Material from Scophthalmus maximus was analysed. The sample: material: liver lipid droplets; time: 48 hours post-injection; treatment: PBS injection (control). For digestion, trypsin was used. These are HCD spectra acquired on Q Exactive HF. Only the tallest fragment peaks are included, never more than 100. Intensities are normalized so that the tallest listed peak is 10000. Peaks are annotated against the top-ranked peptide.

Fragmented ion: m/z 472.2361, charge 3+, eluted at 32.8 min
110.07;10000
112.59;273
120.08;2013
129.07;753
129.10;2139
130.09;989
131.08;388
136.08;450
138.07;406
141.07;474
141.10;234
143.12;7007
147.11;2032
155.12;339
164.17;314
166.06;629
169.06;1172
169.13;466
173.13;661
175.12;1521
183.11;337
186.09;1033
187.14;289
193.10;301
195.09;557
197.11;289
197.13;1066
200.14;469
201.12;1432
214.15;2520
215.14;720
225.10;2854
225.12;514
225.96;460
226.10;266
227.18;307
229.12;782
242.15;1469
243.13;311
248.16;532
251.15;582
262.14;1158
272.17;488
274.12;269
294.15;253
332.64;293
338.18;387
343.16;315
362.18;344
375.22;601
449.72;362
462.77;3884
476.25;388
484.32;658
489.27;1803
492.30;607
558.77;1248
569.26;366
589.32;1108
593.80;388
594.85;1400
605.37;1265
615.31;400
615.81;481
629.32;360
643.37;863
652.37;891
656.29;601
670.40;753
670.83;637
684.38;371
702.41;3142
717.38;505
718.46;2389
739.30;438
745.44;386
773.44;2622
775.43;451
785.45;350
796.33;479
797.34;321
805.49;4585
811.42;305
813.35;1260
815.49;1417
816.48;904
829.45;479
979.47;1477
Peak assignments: y1 +K at 147.11, y2 +D at 262.14, y3 +L at 375.22, y4 +N at 489.27, y6 +DI at 717.38, y8 +FD at 979.47, y9^2 +H at 558.77, y10^2 +I at 615.31, b2 +GQ at 186.09, b7 at 813.35, y1-18 at 129.10, y1-17 at 130.09, y11-17^2 at 670.83, b2-17 at 169.06, b7-17 at 796.33, DIN internal at 343.16, H immonium at 110.07, F immonium at 120.08, y10^2 isotope at 615.81
Top candidate: GQIHFDDINLDK
Confidence in the match: confident
Molecular formula: C62H95N17O21
Theoretical neutral mass: 1413.6888 Da
Precursor error: -1.7 ppm
Share of listed intensity explained: 32%
Probably mixed in: HSLILGFR (2+), giving y1 at 175.12, b2 at 225.10, b3 at 338.18, y4 at 492.30, y5 at 605.37, y6 at 718.46, y7 at 805.49